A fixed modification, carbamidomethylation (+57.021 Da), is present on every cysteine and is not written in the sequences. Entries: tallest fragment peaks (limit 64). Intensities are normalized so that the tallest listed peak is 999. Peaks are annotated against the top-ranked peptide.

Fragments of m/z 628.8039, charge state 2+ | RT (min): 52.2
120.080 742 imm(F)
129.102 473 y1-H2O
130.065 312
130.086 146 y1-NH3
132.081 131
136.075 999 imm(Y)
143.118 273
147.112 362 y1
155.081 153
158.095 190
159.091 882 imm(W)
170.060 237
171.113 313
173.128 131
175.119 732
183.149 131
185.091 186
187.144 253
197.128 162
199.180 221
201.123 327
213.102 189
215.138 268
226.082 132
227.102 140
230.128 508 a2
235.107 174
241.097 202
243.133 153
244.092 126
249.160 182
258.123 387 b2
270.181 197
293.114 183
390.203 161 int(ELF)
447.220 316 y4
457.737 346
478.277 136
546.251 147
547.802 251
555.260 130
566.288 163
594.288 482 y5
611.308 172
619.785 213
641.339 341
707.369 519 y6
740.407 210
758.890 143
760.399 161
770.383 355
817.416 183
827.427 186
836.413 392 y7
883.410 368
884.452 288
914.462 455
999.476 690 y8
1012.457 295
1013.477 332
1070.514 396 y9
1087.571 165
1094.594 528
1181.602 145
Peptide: WAYELFGNEK, probability 99%
Mass error: +4.7 ppm | Intensity explained: 40% | Backbone bonds with an ion: 7 of 9 | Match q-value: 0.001 | Precursor neutral mass: 1255.593 Da

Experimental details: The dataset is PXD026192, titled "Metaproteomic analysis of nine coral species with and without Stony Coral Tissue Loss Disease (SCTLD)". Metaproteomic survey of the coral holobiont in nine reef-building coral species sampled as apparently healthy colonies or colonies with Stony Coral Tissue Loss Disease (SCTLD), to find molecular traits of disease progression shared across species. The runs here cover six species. The digestion used trypsin. The instrument was Orbitrap Fusion Lumos.